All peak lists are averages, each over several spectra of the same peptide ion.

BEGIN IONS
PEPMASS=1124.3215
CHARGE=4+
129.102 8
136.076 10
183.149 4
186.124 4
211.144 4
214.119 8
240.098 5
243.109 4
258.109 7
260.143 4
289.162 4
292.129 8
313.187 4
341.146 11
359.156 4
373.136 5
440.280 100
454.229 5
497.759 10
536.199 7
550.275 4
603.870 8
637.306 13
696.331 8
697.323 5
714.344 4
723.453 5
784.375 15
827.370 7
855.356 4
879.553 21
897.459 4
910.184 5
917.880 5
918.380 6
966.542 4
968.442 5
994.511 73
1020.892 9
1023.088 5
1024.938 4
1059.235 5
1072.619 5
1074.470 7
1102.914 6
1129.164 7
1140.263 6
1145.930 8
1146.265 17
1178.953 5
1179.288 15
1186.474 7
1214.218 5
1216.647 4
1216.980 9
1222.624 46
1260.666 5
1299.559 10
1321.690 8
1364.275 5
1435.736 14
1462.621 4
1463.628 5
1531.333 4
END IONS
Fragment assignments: y8(2+) 440.280; y8 879.553; y32(3+) 1146.265; y33(3+) 1179.288; b3-H2O 341.146; y34(3+) 1216.980; y11(2+) 603.870; y21(2+) 1129.164; b2 258.109; b6-H2O 697.323; b4-H2O 454.229; y35(3+) 1260.666; y23(2+) 1214.218; y20(2+) 1072.619; y19(2+) 1023.088; b2-H2O 240.098; y26(3+) 910.184; y18(2+) 966.542; y29(2+) 1531.333; b3 359.156
Peptide: EQTLN[Deamidated]QMLVEMDGFEGN[Deamidated]EGIIVIAATNRPDVLDPALLRPGR (90%)
Modified residues: deamidation on N5 and deamidation on N17; Chemical formula: C194H317N53O65S2; Calculated mass: 4493.2571 Da; Explained intensity: 39%; Backbone bonds with an ion: 15 of 40; Organism: Escherichia coli; Residues whose order the peaks leave open: E1-Q2, L4-Q6, E10-D12, G13-E15, G16-E18, G19-I20, A24-D30, V31-D33, P34-R41

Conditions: Sample source (organism): Escherichia coli. The technique used to fragment the peptides was HCD.